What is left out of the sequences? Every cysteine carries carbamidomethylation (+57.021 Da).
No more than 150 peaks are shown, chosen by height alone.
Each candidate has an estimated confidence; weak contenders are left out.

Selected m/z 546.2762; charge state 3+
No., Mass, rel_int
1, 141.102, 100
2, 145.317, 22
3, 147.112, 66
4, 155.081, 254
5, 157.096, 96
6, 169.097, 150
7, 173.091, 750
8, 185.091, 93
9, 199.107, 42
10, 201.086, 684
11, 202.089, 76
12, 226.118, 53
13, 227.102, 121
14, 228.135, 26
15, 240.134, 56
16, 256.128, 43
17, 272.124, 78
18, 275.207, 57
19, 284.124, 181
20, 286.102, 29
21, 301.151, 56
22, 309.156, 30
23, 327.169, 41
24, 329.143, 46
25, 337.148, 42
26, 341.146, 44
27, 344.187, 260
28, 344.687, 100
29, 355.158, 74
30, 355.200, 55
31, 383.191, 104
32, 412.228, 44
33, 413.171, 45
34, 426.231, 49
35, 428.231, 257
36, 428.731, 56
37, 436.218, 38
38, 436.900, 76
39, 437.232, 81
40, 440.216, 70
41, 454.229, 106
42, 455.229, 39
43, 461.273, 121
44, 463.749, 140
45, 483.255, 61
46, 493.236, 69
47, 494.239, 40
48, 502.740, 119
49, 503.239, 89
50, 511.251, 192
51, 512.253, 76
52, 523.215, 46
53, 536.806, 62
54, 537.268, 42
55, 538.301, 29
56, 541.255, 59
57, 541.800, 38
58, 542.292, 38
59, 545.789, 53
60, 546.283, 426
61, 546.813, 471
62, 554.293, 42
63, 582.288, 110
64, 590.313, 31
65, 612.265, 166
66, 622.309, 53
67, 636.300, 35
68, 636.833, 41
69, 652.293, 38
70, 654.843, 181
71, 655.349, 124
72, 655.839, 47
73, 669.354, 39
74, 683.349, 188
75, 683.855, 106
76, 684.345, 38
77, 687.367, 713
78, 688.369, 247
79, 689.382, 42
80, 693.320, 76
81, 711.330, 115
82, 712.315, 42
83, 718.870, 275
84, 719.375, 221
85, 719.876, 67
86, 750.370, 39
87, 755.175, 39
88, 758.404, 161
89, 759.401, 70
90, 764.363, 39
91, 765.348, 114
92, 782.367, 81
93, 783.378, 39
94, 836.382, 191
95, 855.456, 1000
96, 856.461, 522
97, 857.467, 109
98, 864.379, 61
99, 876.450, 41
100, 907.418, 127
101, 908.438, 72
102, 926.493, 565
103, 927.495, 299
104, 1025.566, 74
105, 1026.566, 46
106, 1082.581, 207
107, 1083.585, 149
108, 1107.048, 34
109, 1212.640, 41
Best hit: AEAGPEGVAPAPEGEKK
Reliability: 0.99
Other possibilities: n/a
Modifications: none; Monoisotopic mass: 1635.8104 Da; Mass error: -2.2 ppm; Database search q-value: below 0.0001; From protein: Hypoxia up-regulated protein 1 (HYOU1, Q9Y4L1); Protein's organism: Homo sapiens; Neutral mass: 1635.807 Da; Stretches of unproven order: A1-E2, P5-E6, G14-E15
Labelled peaks:
855.46  y8
173.09  a2
687.37  y6
201.09  b2
926.49  y9
856.46  y8 M+1
927.50  y9 M+1
718.87  y15^2+
344.19  y6^2+
428.23  y8^2+
155.08  internal-GP
688.37  y6 M+1
719.38  y15^2+ M+1
1082.58  y11
683.35  y14^2+
284.12  internal-GPE
654.84  y13^2+
612.27  b7
758.40  y7
169.10  internal-AP
1083.59  y11 M+1
463.75  y9^2+
655.35  y13^2+ M+1
461.27  y4
227.10  internal-PE
711.33  b8
857.47  y8 M+2
683.86  y14^2+ M+1
454.23  internal-PEGVA
383.19  internal-PEGV
344.69  y6^2+ M+1
141.10  internal-AP-CO
157.10  internal-GV
782.37  b9
272.12  b3
693.32  b8-H2O
202.09  b2 M+1
1025.57  y10
355.16  internal-EAGP
759.40  y7 M+1
719.88  y15^2+ M+2
147.11  y1
275.21  y2
240.13  internal-APA
301.15  a4
428.73  y8^2+ M+1
226.12  internal-AGP
1026.57  y10 M+1
329.14  b4
341.15  internal-GPEG
199.11  internal-PE-CO
669.35  y6-H2O
455.23  internal-PEGVA M+1
764.36  b9-H2O
541.80  y11^2+
590.31  y5
228.14  internal-GVA

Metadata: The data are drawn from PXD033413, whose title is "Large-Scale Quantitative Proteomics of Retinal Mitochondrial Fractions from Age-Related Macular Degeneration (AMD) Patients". The biological material was derived from Homo sapiens. Recorded for this sample: material: retinal pigment epithelium, organelle-enriched fraction; clinical group: no AMD (Minnesota Grading System stage 1). The digest was prepared with trypsin. Run on Orbitrap Fusion Lumos.